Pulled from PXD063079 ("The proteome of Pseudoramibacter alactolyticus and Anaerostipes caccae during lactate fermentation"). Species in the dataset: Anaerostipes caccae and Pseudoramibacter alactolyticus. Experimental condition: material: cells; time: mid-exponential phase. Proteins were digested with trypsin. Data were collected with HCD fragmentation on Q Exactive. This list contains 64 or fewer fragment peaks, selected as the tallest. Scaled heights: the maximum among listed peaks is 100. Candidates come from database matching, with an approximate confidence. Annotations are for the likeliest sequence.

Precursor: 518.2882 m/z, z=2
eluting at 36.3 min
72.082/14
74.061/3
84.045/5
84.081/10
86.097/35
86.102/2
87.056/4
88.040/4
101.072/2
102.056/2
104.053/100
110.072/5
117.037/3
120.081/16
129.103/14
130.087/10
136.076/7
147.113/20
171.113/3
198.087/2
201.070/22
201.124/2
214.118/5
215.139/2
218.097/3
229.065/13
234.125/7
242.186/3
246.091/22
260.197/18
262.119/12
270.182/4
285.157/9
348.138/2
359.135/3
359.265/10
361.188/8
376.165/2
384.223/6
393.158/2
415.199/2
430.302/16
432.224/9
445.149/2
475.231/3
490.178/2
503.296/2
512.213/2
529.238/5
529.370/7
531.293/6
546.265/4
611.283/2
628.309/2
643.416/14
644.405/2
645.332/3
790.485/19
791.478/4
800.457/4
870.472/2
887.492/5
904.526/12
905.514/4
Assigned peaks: y1 +K = 147.11 | y2 +I = 260.20 | y3 +V = 359.27 | y4 +A = 430.30 | y5 +V = 529.37 | y6 +N = 643.42 | y7 +F = 790.49 | y8 +N = 904.53 | b2 +MN = 246.09 | b3 +F = 393.16 | y1-H2O = 129.10 | y1-NH3 = 130.09 | y2-H2O = 242.19 | y8-NH3 = 887.49 | b2-NH3 = 229.07 | b4-NH3 = 490.18 | a2 = 218.10 | int VA = 171.11 | int NV = 214.12 | int NF-CO = 234.13 | int NF = 262.12 | int VAV = 270.18 | int NVA = 285.16 | int FNV = 361.19 | int NVAV = 384.22 | int FNVA = 432.22 | int NFNV = 475.23 | immonium V = 72.08 | immonium K-NH3 = 84.08 | immonium L/I = 86.10 | immonium N = 87.06 | immonium M = 104.05 | immonium F = 120.08
Candidates:
* MNFNVAVIK [99%]
Modified residues: none
Theoretical neutral mass: 1034.5583 Da
Explained intensity: 79%
Backbone bonds with an ion: 8 of 8
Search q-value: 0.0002
Measured neutral mass: 1034.562 Da